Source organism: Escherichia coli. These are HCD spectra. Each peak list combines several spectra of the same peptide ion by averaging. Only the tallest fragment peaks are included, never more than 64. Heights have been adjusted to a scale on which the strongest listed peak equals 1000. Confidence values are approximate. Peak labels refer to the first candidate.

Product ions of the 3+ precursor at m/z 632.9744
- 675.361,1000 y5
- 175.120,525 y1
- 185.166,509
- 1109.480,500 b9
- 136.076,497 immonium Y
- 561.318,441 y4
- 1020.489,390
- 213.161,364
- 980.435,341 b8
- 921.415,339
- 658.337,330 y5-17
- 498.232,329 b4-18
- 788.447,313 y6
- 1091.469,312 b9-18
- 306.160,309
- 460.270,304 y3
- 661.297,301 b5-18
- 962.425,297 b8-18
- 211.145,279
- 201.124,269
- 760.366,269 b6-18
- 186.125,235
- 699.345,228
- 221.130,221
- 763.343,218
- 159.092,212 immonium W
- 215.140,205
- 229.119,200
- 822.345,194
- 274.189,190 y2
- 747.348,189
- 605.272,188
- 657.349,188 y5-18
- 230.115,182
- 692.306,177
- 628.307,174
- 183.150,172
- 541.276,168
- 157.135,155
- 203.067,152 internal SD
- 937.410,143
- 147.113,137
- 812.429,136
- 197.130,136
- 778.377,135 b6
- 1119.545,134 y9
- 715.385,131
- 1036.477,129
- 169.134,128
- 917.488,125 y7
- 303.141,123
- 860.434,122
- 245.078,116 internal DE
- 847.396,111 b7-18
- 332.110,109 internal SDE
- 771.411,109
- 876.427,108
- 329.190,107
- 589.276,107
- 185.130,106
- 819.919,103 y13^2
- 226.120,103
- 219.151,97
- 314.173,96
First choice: EETRYVSDELNTWVR
Posterior probability: 99%
Modifications: none | Chemical formula: C82H125N23O29 | Intensity explained: 50% | Bonds covered: 9 of 14 | Organism: Escherichia coli | Stretches of unproven order: T3-V6, S7-D8